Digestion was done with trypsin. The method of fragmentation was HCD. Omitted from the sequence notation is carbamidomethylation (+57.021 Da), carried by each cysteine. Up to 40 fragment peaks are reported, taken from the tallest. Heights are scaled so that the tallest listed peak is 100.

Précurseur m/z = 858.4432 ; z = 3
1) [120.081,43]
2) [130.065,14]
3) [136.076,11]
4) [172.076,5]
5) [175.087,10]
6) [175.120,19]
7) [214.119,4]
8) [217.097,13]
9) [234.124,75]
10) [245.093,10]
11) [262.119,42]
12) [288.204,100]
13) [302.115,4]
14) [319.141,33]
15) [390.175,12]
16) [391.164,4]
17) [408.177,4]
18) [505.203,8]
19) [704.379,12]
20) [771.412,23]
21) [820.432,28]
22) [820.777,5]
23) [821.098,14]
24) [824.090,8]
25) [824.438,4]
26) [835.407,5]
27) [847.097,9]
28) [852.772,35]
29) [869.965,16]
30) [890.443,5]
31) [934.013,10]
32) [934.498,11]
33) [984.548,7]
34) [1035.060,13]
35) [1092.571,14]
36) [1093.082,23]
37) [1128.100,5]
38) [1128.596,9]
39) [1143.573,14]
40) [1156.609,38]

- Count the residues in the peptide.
  22 residues long.

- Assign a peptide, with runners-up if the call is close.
    NFGADTTKVFYIGLRGEWTELR (near certain, 99%)

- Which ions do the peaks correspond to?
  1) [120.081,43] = immonium F
2) [130.065,14] = ?
3) [136.076,11] = immonium Y
4) [172.076,5] = ?
5) [175.087,10] = ?
6) [175.120,19] = y1
7) [214.119,4] = ?
8) [217.097,13] = ?
9) [234.124,75] = a2
10) [245.093,10] = b2-NH3
11) [262.119,42] = b2
12) [288.204,100] = y2
13) [302.115,4] = b3-NH3
14) [319.141,33] = b3
15) [390.175,12] = b4
16) [391.164,4] = int. FGAD
17) [408.177,4] = ?
18) [505.203,8] = b5
19) [704.379,12] = y5
20) [771.412,23] = y20+++
21) [820.432,28] = y13++
22) [820.777,5] = ?
23) [821.098,14] = ?
24) [824.090,8] = ?
25) [824.438,4] = ?
26) [835.407,5] = b8
27) [847.097,9] = ?
28) [852.772,35] = prec-NH3+++
29) [869.965,16] = y14++
30) [890.443,5] = y7
31) [934.013,10] = y15++
32) [934.498,11] = ?
33) [984.548,7] = y16++
34) [1035.060,13] = y17++
35) [1092.571,14] = y18++
36) [1093.082,23] = y18++ M+1
37) [1128.100,5] = y19++
38) [1128.596,9] = y19++ M+1
39) [1143.573,14] = b20++
40) [1156.609,38] = y20++